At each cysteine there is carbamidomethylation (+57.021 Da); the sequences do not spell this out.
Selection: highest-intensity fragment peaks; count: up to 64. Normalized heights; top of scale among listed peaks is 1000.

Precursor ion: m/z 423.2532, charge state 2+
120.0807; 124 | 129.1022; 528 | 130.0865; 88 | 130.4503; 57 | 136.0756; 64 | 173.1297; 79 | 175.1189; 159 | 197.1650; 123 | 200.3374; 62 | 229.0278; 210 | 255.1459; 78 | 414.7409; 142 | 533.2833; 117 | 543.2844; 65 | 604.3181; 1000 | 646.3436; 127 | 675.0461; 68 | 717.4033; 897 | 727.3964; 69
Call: KLANFPR [near certain]
Formula: C39H64N12O9
Intensity explained: 62%
Bond coverage: 4 of 6
Protein match: Dynamin-3 (DNM3, Q9UQ16)
Precursor neutral mass: 844.492 Da
Labelled peaks:
- y1, 175.1189
- y4, 533.2833
- y5, 604.3181
- y6, 717.4033
- y2-NH3, 255.1459
- p-NH3++, 414.7409
- imm(F), 120.0807

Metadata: Organism of origin: Homo sapiens. Sample details: material: frontal cortex; clinical group: Alzheimer's disease. The peptides result from digestion with trypsin. Acquired on Orbitrap Eclipse with HCD.